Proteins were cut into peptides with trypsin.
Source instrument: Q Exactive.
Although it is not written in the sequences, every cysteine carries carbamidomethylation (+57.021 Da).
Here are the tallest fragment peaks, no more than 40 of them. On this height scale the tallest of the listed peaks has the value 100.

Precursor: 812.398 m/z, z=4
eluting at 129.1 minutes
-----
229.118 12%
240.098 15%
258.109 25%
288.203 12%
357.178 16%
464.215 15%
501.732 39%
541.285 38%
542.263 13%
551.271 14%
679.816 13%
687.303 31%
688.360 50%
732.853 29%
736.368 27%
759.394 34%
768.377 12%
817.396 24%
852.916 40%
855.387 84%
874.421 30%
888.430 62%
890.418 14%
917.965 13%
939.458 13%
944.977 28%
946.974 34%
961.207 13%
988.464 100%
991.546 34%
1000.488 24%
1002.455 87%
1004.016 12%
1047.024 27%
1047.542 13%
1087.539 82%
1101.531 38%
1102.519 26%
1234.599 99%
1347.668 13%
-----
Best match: AEEKNDPAFVEQLAANGDIFVNDAFSAAHR
Est. probability: 0.90
Modifications: none
Theoretical neutral mass: 3245.5378 Da
Backbone bonds with an ion: 16 of 29
Order not shown by the fragments: A1-D6, P7-A8, E11-Q12, N16-D18, S26-R30
Annotated peaks: 541.29 -> y5; 688.36 -> y6; 759.39 -> y7; 874.42 -> y8; 988.46 -> y9; 1087.54 -> y10; 1234.60 -> y11; 1347.67 -> y12; 817.40 -> y15++; 852.92 -> y16++; 888.43 -> y17++; 944.98 -> y18++; 687.30 -> b6; 855.39 -> b8; 1002.46 -> b9; 501.73 -> b9++; 1101.53 -> b10; 551.27 -> b10++; 679.82 -> b12++; 736.37 -> b13++; 1000.49 -> y19-NH3++; 542.26 -> b10-H2O++; 229.12 -> VE internal; 240.10 -> EQ-H2O internal; 258.11 -> EQ internal; 357.18 -> VEQ internal